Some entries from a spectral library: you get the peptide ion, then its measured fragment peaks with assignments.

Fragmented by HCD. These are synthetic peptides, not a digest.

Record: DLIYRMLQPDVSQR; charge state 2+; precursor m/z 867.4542
809.939: 100 y13^2; 489.278: 86 y4;
732.861: 63; 858.941: 61 precursor-17^2;
1245.632: 59 b10; 858.446: 22 precursor-18^2;
701.355: 21 y6; 175.119: 18 y1;
1033.552: 17 b8; 483.256: 13;
633.295: 11; 1098.626: 11;
1073.541: 10 y9; 1559.785: 10 b13;
850.897: 10; 860.424: 9;
684.333: 9 y6-17; 392.145: 9;
846.442: 8; 523.191: 8;
229.117: 8 b2; 829.414: 8 y7;
768.854: 8; 1344.700: 8 b11;
803.868: 7; 835.925: 7;
876.425: 7; 875.300: 7;
724.349: 7; 942.501: 7 y8;
129.102: 7; 874.581: 7;
775.381: 6 b6-17; 373.182: 6 y3-17;
860.710: 6; 768.339: 6;
839.905: 6; 852.453: 6;
835.444: 6; 342.198: 6 b3;
244.165: 6; 425.253: 6;
838.420: 5; 849.451: 5;
850.434: 5; 1657.277: 5;
662.360: 5; 723.858: 5;
837.932: 5; 340.098: 5;
803.427: 5; 737.663: 5;
1239.417: 5; 1075.545: 5;
753.905: 5; 624.288: 5;
845.429: 5; 479.260: 5;
578.226: 5; 863.418: 5;
772.840: 5; 823.407: 5;
415.160: 5; 804.409: 5
Chance of being right: 99%